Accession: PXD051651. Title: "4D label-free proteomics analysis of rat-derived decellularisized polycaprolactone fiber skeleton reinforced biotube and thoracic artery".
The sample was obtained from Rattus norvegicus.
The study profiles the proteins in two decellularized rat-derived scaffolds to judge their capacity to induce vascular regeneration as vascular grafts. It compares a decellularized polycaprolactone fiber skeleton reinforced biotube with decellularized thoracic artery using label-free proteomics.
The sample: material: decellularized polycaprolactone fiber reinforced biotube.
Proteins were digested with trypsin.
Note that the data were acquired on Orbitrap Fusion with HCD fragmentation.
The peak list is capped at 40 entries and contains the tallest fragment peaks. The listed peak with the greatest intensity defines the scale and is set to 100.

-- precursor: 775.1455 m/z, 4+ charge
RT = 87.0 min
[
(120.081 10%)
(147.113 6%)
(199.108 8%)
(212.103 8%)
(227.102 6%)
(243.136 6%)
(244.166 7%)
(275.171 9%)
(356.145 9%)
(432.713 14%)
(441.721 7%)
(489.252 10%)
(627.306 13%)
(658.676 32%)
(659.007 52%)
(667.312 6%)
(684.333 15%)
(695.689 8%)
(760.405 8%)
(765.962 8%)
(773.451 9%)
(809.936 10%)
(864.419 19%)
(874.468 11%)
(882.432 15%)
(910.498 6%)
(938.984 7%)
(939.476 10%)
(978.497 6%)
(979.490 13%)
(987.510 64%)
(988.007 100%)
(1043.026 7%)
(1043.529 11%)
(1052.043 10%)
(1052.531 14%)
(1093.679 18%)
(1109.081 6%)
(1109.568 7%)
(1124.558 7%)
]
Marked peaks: y1 at 147.113; y2 at 275.171; y7 at 773.451; y13(2+) at 760.405; y14(2+) at 809.936; y15(2+) at 874.468; y16(2+) at 938.984; y17(2+) at 987.510; y17(3+) at 658.676; y18(2+) at 1052.043; b2 at 212.103; b6 at 627.306; b7 at 684.333; b9 at 882.432; b11 at 1124.558; y18-18(2+) at 1043.026; y18-17(2+) at 1043.529; b7-17 at 667.312; b9-18 at 864.419; b10-17 at 978.497; int PT at 199.108; int EP at 227.102; int LE at 243.136; int EPE at 356.145; y17(3+) isotope at 659.007; y17(2+) isotope at 988.007
Proposed sequence: NPSTNLGPTLEPEEVVEHLMHGILTNQK 0.98
Mods: none; Formula: C134H217N37O45S; Cleavages seen: 13 of 27; Protein: Estradiol 17-beta-dehydrogenase 11 (Hsd17b11, Q6AYS8); Residues: 228-255; Protein's organism: Rattus norvegicus; Residues the ladder does not order: N1-P2, S3-L6, P8-T9, V16-H21, G22-N26